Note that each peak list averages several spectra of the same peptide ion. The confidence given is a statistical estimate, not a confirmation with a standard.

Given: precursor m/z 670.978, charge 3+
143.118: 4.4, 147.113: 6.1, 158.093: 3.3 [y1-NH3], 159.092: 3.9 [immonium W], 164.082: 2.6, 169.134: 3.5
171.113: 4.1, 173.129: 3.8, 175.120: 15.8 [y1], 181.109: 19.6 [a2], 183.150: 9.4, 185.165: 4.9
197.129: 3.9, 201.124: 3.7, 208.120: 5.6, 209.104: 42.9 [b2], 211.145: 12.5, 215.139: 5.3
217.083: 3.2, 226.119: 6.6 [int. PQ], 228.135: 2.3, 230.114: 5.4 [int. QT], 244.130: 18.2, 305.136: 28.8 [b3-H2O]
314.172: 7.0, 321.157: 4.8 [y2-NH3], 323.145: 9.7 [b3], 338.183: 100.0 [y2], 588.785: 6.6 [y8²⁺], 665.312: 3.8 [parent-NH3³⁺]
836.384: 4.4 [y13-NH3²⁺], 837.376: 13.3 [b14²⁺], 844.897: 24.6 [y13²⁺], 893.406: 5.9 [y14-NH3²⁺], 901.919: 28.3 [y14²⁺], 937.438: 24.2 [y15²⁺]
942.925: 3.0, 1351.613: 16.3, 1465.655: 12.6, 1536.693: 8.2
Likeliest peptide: HANPQTADRFSWFDYR - good
Modified residues: none; Molecular formula: C91H123N27O26; Bonds covered: 6 of 15; Protein match: Exodeoxyribonuclease III (xthA, P09030); Protein's organism: Escherichia coli

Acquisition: The origin of the sample is Escherichia coli. Note that fragmentation was by HCD.